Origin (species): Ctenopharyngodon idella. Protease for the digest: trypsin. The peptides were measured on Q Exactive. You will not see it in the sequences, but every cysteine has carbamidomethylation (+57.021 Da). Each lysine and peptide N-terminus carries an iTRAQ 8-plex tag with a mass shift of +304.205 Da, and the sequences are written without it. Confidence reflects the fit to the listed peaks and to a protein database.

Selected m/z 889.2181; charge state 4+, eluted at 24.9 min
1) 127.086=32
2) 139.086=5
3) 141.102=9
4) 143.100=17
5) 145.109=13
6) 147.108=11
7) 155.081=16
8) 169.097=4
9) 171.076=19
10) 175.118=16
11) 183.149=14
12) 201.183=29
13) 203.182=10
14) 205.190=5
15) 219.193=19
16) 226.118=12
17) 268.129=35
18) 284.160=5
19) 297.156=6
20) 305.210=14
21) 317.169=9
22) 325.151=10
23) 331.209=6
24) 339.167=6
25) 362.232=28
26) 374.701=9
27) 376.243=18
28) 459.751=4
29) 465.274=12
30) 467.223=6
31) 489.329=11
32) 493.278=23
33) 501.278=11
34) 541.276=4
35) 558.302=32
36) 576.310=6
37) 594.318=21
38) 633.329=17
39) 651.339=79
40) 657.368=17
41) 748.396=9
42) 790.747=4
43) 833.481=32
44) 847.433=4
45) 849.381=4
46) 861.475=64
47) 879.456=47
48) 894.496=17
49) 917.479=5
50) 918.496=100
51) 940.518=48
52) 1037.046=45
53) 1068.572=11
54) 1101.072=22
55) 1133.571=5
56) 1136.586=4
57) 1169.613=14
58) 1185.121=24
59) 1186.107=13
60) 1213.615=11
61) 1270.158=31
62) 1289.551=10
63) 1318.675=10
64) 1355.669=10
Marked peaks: 127.086 int(GP-CO) | 141.102 int(PA-CO) | 155.081 int(GP) | 169.097 int(PA) | 171.076 int(P[Oxidation]G) | 175.118 y1 | 226.118 int(GPA) | 268.129 int(GPP[Oxidation]) | 284.160 int(P[Oxidation]GL) | 297.156 int(PAGA) | 305.210 whole tag | 325.151 int(GPP[Oxidation]G) | 339.167 int(P[Oxidation]GPA) | 362.232 b1 | 465.274 a2 | 467.223 int(P[Oxidation]GPAGA) | 493.278 b2 | 501.278 y5 | 541.276 y6-NH3 | 558.302 y6 | 576.310 b3-H2O | 594.318 b3 | 633.329 b4-H2O | 651.339 b4 | 657.368 y7 | 748.396 b5 | 833.481 a6 | 861.475 b6 | 879.456 y26^3+ | 894.496 y16^2+ | 918.496 b7 | 940.518 y10 | 1037.046 y19^2+ | 1068.572 y12 | 1101.072 y21^2+ | 1136.586 y22^2+ | 1169.613 y13 | 1185.121 y23^2+ | 1213.615 y24^2+ | 1270.158 y25^2+ | 1318.675 y26^2+ | 1355.669 y15
Peptide call: GMTGPIGPP[Oxidation]GPAGAP[Oxidation]GDKGETGAP[Oxidation]GLVGPTGAR, probability 0.70
Neutral mass: 3552.843 Da